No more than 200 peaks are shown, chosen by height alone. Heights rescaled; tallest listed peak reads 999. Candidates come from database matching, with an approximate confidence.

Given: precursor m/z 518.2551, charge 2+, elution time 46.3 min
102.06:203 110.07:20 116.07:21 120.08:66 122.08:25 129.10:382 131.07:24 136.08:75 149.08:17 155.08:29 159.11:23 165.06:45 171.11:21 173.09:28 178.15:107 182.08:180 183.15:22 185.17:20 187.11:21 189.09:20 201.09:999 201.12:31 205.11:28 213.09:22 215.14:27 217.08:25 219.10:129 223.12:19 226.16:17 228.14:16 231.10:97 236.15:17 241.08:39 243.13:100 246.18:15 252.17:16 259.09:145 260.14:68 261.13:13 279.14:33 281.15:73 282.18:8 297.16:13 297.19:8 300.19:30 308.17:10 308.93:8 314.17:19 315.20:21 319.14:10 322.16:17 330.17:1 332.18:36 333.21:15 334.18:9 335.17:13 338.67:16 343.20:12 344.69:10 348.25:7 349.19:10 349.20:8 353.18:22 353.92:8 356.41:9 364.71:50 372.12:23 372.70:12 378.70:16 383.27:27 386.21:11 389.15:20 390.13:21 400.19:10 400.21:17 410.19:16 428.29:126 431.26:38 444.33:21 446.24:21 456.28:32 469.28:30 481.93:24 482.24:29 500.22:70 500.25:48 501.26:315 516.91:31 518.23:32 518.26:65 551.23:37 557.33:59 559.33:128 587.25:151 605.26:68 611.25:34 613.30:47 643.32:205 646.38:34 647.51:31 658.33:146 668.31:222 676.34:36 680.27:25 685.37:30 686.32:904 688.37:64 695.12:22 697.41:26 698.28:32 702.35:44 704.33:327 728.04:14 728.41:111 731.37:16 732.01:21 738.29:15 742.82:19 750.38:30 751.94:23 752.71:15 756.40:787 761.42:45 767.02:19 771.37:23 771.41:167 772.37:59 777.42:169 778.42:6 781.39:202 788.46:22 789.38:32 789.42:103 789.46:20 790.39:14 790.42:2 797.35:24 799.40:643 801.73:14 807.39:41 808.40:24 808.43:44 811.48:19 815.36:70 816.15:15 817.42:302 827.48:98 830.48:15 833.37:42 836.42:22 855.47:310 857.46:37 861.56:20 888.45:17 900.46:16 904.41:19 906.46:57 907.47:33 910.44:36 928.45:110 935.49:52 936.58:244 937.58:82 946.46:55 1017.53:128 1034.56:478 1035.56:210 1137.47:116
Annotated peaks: 102.06 -> a1; 159.11 -> internal-SV-CO; 187.11 -> internal-SV; 201.09 -> y2-H2O; 215.14 -> internal-IE-CO; 219.10 -> y2; 231.10 -> a2; 241.08 -> b2-H2O; 243.13 -> internal-IE; 259.09 -> b2; 260.14 -> internal-MK; 282.18 -> internal-SVI-H2O; 297.19 -> internal-KSV-H2O; 300.19 -> internal-SVI; 314.17 -> y3-H2O; 315.20 -> internal-KSV; 332.18 -> y3; 372.12 -> b3-H2O; 390.13 -> b3; 400.21 -> b7-H2O 2+; 428.29 -> internal-KSVI; 446.24 -> internal-MKSV; 500.22 -> b4-H2O; 587.25 -> b5-H2O; 605.26 -> b5; 646.38 -> y6; 676.34 -> a6; 686.32 -> b6-H2O; 704.33 -> b6; 777.42 -> y7; 778.42 -> y7 isotope; 789.42 -> a7; 790.42 -> a7 isotope; 799.40 -> b7-H2O; 817.42 -> b7; 888.45 -> y8-H2O; 906.46 -> y8; 907.47 -> y8 isotope; 928.45 -> b8-H2O; 946.46 -> b8
Proposed peptides:
* EEMKSVIEA	99%
PTMs: none | Theoretical neutral mass: 1034.4954 Da | Intensity explained: 41% | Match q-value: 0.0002 | Organism: Homo sapiens | Measured neutral mass: 1034.496 Da | Stretches of unproven order: K4-S5

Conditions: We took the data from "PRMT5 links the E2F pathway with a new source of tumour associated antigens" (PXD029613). The sample analysed here came from Homo sapiens. Conditions of this sample: strain: HCT116; material: colon cancer cells. The peptides under study were measured in the absence of a protease digestion step. The spectra were recorded on Orbitrap Fusion Lumos.